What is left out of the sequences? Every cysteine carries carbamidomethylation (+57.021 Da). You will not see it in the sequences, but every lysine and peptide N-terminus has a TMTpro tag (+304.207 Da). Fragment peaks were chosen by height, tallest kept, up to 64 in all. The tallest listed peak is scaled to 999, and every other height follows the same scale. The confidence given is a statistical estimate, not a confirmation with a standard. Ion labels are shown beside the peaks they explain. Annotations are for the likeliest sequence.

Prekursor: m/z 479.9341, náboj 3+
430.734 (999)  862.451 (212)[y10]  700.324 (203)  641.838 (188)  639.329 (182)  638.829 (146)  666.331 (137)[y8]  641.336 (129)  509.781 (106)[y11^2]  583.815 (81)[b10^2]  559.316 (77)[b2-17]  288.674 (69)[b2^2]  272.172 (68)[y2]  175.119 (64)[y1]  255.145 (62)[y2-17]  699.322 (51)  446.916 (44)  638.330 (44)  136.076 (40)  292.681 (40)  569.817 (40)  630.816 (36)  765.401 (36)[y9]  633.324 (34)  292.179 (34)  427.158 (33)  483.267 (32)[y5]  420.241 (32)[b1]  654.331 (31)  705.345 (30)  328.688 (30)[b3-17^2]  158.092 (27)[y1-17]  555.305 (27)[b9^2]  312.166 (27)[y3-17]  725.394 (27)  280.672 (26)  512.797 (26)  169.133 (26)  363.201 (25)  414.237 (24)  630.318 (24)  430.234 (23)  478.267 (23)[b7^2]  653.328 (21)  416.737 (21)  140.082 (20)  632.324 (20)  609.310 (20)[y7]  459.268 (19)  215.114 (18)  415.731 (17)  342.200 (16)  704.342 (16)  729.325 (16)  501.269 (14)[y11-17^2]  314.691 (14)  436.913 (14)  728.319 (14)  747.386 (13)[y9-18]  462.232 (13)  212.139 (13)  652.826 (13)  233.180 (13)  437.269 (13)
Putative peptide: DRPVGGS(-18.01)PGGPR
Confidence in the match: 85%
Lower-ranked matches: other (15%)
Elemental formula: C55[13C]7H101N19[15N]2O18
Bond coverage: 9 of 11
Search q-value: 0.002
Protein's organism: Homo sapiens
Measured neutral mass: 1436.780 Da
Residues the ladder does not order: G6-S7, P8-G9

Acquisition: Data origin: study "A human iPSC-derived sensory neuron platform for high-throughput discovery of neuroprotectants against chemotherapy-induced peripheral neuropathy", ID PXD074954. Taxonomy: Homo sapiens. Sample details: run type: fraction series; extract: Fe-NTA phosphopeptide enrichment; fraction: 19. The digesting enzyme was trypsin. Instrument: Orbitrap Ascend (fragmentation by HCD).